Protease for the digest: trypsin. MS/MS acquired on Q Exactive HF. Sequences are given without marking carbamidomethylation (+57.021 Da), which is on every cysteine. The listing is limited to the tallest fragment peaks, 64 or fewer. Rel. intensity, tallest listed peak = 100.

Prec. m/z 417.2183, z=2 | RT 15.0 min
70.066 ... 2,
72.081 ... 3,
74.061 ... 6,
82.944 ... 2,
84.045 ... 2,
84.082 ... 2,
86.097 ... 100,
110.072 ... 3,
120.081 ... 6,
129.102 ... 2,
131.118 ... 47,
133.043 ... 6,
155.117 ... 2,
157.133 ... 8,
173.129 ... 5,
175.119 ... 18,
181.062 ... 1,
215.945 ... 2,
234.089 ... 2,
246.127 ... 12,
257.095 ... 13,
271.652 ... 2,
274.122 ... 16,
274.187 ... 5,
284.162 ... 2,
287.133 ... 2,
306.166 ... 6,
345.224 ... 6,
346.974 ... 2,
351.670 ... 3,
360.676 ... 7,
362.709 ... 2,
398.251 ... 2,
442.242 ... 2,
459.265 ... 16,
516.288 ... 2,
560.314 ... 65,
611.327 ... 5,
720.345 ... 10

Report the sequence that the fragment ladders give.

Charge 2+ and m/z 417.2183 put the neutral mass of the precursor at 832.422 Da.

We read the y series from the C-terminus, starting from water plus a proton (19.018):
y1 175.119: +156.101 = R
y2 274.187: +99.068 = V
y3 345.224: +71.037 = A
y4 459.265: +114.041 = N
y5 560.314: +101.049 = T
y6 720.345: +160.031 = C(+57.02)
Difference between MH+ and the last y ion: 113.08 = L/I

The peptide comes out as LCTNAVR, calculated mass 832.423 Da. Note that the steps do not separate L from I.

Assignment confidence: 0.99
Fragment matches: 72.08 immonium V, 74.06 immonium T, 86.10 immonium L/I, 133.04 immonium C(cam), 175.12 y1, 246.13 a2, 271.65 y5-H2O++, 274.12 b2, 274.19 y2, 287.13 int. TNA, 345.22 y3, 351.67 y6-H2O++, 360.68 y6++, 442.24 y4-NH3, 459.27 y4, 560.31 y5, 720.35 y6